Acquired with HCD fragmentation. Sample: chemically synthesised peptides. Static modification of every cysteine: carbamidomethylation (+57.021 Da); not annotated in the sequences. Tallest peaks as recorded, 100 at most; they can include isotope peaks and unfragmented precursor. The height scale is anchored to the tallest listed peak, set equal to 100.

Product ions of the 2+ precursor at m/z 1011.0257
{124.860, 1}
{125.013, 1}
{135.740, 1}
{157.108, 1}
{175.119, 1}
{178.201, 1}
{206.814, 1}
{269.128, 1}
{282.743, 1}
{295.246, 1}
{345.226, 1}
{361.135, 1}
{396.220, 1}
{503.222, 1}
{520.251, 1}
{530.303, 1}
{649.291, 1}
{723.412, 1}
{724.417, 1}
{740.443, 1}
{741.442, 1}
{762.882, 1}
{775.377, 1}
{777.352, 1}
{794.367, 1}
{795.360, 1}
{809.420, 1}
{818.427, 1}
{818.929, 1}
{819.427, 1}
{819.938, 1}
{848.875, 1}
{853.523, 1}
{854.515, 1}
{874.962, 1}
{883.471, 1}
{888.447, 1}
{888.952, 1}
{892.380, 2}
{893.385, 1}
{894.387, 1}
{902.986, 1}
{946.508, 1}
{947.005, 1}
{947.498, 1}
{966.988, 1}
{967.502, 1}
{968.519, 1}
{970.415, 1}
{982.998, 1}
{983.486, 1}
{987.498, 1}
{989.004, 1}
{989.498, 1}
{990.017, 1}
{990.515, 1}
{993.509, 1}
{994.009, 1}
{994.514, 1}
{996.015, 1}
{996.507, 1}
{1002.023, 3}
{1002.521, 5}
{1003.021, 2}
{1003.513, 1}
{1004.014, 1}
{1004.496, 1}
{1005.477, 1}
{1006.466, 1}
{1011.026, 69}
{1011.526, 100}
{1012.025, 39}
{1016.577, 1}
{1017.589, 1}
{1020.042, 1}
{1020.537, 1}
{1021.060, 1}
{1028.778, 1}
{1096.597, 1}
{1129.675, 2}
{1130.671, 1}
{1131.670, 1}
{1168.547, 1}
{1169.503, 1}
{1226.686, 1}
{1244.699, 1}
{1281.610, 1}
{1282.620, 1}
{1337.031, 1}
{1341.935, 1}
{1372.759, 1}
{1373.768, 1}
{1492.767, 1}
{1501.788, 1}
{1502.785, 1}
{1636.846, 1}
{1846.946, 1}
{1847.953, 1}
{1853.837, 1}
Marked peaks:
mz,ion
157.108,y1-H2O+
175.119,y1+
345.226,y3+
503.222,b4-NH3+
520.251,b4+
530.303,y5+
649.291,b5+
723.412,y7-NH3+
724.417,y7-NH3+ isotope
740.443,y7+
741.442,y7+ isotope
777.352,b6+
853.523,y8+
888.447,b15++
888.952,b15++ isotope
892.380,b7+
893.385,b7+ isotope
894.387,b7+ 2nd isotope
902.986,y15++
946.508,y16++
947.005,y16++ isotope
1002.023,parent-H2O++
1002.521,parent-NH3++
1003.021,parent-NH3++ isotope
1005.477,b8+
1011.026,parent++
1011.526,parent++ isotope
1012.025,parent++ 2nd isotope
1016.577,y9+
1017.589,y9+ isotope
1129.675,y10+
1130.671,y10+ isotope
1131.670,y10+ 2nd isotope
1168.547,b9+
1226.686,y11-H2O+
1244.699,y11+
1281.610,b10+
1282.620,b10+ isotope
1372.759,y12+
1373.768,y12+ isotope
1501.788,y13+
1502.785,y13+ isotope
1846.946,b16+
1847.953,b16+ isotope
Candidate peptides: {"ESFREQDIYLPIANVAR": "confident, 99%"}
Elemental formula: C90H141N25O28
Calculated mass: 2020.0378 Da
Bonds covered: 13 of 16
Stretches of unproven order: F3-R4, P11-I12, A13-N14